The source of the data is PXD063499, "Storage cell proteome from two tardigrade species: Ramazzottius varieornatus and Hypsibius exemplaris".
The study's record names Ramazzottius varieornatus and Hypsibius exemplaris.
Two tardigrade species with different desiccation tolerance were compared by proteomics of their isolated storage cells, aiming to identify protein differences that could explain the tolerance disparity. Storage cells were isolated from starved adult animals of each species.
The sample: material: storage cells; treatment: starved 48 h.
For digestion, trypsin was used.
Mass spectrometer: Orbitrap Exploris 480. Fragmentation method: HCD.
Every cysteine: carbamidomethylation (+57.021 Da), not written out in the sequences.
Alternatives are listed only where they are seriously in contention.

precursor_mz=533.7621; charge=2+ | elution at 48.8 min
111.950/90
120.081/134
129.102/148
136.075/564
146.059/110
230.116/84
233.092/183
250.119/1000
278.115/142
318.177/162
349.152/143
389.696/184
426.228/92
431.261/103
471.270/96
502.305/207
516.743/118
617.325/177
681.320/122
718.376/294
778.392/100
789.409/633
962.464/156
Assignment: NYATDALGNK, probability 99%
Modifications: none
Mass error: +0.5 ppm
Share of listed intensity explained: 71%
Backbone bonds with an ion: 6 of 9
Protein's organism: Hypsibius exemplaris
Assigned peaks: y3 318.177, y4 431.261, y5 502.305, y6 617.325, y7 718.376, y8 789.409, b2 278.115, b3 349.152, y1-18 129.102, a2 250.119, immonium Y 136.075